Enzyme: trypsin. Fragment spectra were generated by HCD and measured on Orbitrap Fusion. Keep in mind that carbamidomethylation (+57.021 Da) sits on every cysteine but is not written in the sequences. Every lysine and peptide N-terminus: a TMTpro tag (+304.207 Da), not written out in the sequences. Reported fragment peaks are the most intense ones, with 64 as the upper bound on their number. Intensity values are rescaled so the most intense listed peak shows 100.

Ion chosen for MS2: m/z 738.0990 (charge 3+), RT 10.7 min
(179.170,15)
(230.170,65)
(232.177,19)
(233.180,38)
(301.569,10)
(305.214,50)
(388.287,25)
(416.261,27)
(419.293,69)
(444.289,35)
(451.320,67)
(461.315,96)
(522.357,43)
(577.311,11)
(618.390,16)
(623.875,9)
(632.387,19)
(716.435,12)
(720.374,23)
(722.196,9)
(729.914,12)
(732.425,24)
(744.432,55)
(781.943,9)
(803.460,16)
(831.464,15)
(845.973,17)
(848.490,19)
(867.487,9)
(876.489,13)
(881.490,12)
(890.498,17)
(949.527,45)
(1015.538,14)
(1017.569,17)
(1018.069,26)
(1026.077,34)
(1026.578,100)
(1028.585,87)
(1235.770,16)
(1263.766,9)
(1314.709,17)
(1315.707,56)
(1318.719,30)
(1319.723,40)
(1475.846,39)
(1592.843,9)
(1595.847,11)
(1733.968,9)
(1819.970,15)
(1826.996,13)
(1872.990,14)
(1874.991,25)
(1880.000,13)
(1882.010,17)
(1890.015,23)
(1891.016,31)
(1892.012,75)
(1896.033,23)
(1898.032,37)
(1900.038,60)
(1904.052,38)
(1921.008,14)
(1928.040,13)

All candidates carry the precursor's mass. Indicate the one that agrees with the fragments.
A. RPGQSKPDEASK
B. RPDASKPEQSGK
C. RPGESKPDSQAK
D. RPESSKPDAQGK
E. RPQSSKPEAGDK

Which one? C, RPGESKPDSQAK.

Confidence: confident
Explained peaks:
- b1, 461.315
- y1, 451.320
- b4, 744.432
- tag ion, 305.214
- y6, 949.527
- y2, 522.357
- b8, 1475.846
- precursor-NH3+++, 732.425
- b6++, 632.387
- b10++, 845.973
- a6, 1235.770
- internal PGESK, 803.460
- b5, 831.464
- y11++, 876.489
- b11++, 881.490
- a4, 716.435
- b8-NH3++, 729.914
- y11-H2O++, 867.487
- y11-H2O, 1733.968
- b6-NH3++, 623.875
- b9++, 781.943
- b6, 1263.766